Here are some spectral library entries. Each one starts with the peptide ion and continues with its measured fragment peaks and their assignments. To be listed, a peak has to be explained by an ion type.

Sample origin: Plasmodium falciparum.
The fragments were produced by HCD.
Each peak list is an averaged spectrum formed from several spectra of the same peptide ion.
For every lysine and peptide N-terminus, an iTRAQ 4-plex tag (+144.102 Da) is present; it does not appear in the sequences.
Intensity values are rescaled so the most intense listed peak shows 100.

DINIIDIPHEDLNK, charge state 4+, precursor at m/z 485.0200
- 102.055 / 6 "imm E"
- 110.072 / 20 "imm H"
- 145.109 / 26 "cleaved tag"
- 260.137 / 15 "b1"
- 291.217 / 100 "y1"
- 345.227 / 4 "a2"
- 364.164 / 3 "int(PHE)"
- 382.138 / 3 "int(HED)"
- 388.235 / 5 "y2-NH3"
- 405.262 / 29 "y2"
- 450.242 / 39 "y6^2"
- 459.272 / 9 "a3"
- 479.191 / 6 "int(PHED)"
- 487.267 / 85 "b3"
- 489.763 / 6 "y7-H2O^2"
- 498.769 / 40 "y7^2"
- 518.346 / 16 "y3"
- 572.357 / 9 "a4"
- 600.352 / 25 "b4"
- 612.825 / 3 "y9^2"
- 633.373 / 17 "y4"
- 644.342 / 5 "b10-NH3^2"
- 744.407 / 5 "y5-H2O"
- 762.417 / 25 "y5"
- 899.476 / 7 "y6"
- 996.530 / 6 "y7"
Est. probability: 99%